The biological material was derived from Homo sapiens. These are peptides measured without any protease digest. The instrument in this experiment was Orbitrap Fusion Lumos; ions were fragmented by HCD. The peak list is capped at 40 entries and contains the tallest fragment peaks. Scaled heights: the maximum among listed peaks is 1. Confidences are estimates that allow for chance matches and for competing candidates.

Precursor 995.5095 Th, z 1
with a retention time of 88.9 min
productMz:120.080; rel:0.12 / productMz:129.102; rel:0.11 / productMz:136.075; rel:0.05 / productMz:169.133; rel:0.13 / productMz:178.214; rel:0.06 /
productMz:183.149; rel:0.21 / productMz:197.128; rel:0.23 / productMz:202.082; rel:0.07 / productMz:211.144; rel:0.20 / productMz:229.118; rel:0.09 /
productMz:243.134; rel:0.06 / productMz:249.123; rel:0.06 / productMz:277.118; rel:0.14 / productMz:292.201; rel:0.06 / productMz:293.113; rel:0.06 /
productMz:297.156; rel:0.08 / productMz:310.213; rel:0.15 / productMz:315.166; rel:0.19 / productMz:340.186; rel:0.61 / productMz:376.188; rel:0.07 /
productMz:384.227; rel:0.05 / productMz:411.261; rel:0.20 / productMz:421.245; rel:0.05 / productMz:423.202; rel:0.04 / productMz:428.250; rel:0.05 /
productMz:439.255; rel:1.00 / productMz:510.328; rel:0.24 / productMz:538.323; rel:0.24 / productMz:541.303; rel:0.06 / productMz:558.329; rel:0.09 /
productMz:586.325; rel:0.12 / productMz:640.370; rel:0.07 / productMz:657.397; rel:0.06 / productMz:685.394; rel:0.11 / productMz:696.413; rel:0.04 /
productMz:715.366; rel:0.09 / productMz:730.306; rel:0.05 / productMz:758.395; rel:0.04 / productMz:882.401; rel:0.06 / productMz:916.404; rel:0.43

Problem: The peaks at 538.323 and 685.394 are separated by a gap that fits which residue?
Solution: A difference of 147.071 is observed; it matches phenylalanine (F), residue mass 147.068.

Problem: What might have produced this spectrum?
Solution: VPLEVFEY - 98%

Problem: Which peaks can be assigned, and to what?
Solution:
imm. F: 120.080
imm. Y: 136.075
a2+: 169.133
b2+: 197.128
y2-H2O+: 293.113
b3+: 310.213
int PLE: 340.186
int EVF: 376.188
a4+: 411.261
b4-H2O+: 421.245
b4+: 439.255
a5+: 510.328
b5+: 538.323
int PLEVF: 586.325
a6+: 657.397
b6+: 685.394
int PLEVFE: 715.366

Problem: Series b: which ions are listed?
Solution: b2, b3, b4, b5 and b6.